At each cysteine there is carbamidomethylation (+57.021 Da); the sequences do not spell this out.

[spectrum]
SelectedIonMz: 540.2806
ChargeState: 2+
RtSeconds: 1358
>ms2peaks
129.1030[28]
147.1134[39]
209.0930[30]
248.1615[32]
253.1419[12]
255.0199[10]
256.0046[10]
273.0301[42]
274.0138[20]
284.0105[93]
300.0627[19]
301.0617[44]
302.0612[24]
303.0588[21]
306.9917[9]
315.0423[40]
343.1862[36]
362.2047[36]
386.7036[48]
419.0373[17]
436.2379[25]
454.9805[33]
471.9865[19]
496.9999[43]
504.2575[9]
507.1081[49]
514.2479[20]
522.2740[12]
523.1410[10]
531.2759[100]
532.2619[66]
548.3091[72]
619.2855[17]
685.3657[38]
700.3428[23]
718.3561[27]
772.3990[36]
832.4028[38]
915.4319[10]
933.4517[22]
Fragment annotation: 147.1134 [y1 +K], 248.1615 [y2 +T], 362.2047 [y3 +N], 548.3091 [y5 +SV], 685.3657 [y6 +H], 343.1862 [y6²⁺], 772.3990 [y7 +S], 386.7036 [y7²⁺], 436.2379 [y8²⁺ +V], 209.0930 [b2 +[Gln->pyro-Glu]-QP], 619.2855 [b6], 718.3561 [b7 +V], 832.4028 [b8 +N], 933.4517 [b9 +T], 129.1030 [y1-H2O], 514.2479 [b5-H2O], 700.3428 [b7-H2O], 915.4319 [b9-H2O], 531.2759 [precursor-H2O²⁺]
Matches:
* [Gln->pyro-Glu]-QPVSHSVNTK, probability 0.99
Modifications: cyclisation to pyroglutamate on the N-terminus
Elemental formula: C46H74N14O16
Matched intensity: 53%
Source protein: E3 ubiquitin-protein ligase ZSWIM2 (ZSWIM2, Q8NEG5)
Protein's organism: Homo sapiens

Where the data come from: Species of origin: Homo sapiens. The peptides come from proteins digested with trypsin. Ions fragmented via HCD.